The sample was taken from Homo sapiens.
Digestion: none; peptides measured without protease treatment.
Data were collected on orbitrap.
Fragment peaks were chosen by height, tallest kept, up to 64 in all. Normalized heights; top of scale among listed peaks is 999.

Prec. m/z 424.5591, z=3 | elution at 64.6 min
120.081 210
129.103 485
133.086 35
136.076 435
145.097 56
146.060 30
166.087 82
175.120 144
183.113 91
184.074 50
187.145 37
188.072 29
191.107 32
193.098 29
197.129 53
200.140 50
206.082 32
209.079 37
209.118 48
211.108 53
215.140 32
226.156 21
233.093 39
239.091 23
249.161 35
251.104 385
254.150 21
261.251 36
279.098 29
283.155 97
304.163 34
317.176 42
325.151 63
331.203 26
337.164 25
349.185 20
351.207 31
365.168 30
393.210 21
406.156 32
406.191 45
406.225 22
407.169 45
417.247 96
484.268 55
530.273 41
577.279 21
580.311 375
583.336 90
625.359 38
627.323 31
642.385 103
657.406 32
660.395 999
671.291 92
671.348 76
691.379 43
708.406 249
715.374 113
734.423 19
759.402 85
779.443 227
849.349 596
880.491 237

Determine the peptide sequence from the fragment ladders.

The precursor sits at m/z 424.5591 with charge 3+, so the neutral mass is 1270.655 Da.

The y series is read from the C-terminus and starts from water plus a proton (19.018):
y1 175.120: +156.102 = R
y2 304.163: +129.043 = E
y3 417.247: +113.084 = L/I
y4 580.311: +163.064 = Y
y5 708.406: +128.095 = K
y6 779.443: +71.037 = A
y7 880.491: +101.048 = T
Going from the last y ion to the whole peptide (MH+): 391.17 = a stretch that the mass alone does not identify

These singly charged ions give only part of the sequence: <gap 391.17>TAKYLER. Each L may be isoleucine.

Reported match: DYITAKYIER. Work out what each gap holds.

The gap of 391.17 is DYI, calculated 391.174.
Its calculated mass is 1270.656 Da, and the precursor gives 1270.655.

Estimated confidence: 99%
Fragment assignments: imm. Y (136.076); a2 (251.104); y4 (580.311); y5 (708.406); y7 (880.491); y6 (779.443); y1 (175.120); y3 (417.247); y5-NH3 (691.379); y2 (304.163); b2 (279.098)